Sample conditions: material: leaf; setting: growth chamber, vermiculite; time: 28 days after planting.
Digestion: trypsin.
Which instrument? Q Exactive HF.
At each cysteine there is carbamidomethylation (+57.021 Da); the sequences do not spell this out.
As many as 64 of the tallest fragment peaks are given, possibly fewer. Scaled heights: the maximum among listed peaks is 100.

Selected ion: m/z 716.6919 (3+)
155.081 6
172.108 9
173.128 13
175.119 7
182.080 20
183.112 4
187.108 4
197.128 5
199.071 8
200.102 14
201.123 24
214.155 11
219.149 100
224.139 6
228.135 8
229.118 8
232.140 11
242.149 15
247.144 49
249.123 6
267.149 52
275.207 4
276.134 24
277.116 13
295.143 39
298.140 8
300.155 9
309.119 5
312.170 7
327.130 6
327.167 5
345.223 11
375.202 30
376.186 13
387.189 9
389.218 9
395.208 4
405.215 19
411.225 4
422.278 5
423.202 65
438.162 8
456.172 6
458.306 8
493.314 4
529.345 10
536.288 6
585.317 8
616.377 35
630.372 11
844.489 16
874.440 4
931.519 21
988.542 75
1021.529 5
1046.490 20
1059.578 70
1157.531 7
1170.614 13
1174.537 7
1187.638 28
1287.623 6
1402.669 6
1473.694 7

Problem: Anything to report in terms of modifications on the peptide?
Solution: No, none to report.

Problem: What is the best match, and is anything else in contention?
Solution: VFEVSLADLQGDEDHAFKK, secure

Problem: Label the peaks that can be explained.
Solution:
275.21 → y2 +KK
422.28 → y3 +F
493.31 → y4 +A
630.37 → y5 +H
874.44 → y7 +ED
1046.49 → y9 +GD
1174.54 → y10 +Q
1287.62 → y11 +L
1402.67 → y12 +D
1473.69 → y13 +A
247.14 → b2 +VF
376.19 → b3 +E
1157.53 → y10-NH3
219.15 → a2
300.16 → int LAD
387.19 → int SLAD
Probable second peptide in the scan: FVQAGSEVSALLGR/2 at m/z 717.39, with y1 175.12, y2 232.14, y3 345.22, b3 375.20, y4 458.31, y5 529.35, y6 616.38, y8 844.49, y9 931.52, y10 988.54, y11 1059.58, y12 1187.64